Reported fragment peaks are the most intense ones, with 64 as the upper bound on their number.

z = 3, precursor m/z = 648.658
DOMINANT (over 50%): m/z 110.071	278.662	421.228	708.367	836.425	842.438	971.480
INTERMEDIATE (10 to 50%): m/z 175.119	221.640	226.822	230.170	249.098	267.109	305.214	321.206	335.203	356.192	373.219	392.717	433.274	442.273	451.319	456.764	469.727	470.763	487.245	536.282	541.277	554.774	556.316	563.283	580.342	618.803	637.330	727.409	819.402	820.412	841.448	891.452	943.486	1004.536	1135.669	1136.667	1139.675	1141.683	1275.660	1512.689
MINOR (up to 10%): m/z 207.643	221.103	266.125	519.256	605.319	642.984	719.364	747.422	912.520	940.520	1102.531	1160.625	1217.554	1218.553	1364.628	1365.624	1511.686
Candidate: [+304.2071]-QFFDEHQATYPTR [0.99]
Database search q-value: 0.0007
Observed mass: 1942.952 Da
Peaks accounted for: 110.071 (imm(H)); 175.119 (y1); 249.098 (int EH-H2O); 266.125 (int HQ); 267.109 (int EH); 305.214 (cleaved tag); 356.192 (y3-NH3); 373.219 (y3); 433.274 (b1); 487.245 (y8^2); 519.256 (y4-NH3); 536.282 (y4); 554.774 (b6^2); 580.342 (b2); 618.803 (b7^2); 637.330 (y5); 642.984 (precursor-NH3^3); 708.367 (y6); 727.409 (b3); 819.402 (y7-NH3); 836.425 (y7); 842.438 (b4); 943.486 (a5); 971.480 (b5); 1102.531 (y9); 1217.554 (y10); 1218.553 (y10 13C); 1364.628 (y11); 1365.624 (y11 13C); 1511.686 (y12); 1512.689 (y12 13C)
Likely interfering peptide: [+304.2071]-HNIDGVIATNTTLDR (3+, m/z 648.69): 556.316 (b2); 719.364 (y6); 820.412 (y7); 841.448 (b5); 891.452 (y8); 940.520 (b6); 1004.536 (y9); 1160.625 (y11); 1275.660 (y12)

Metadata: For digestion, trypsin was used. The mass spectrometer was Orbitrap Fusion Lumos.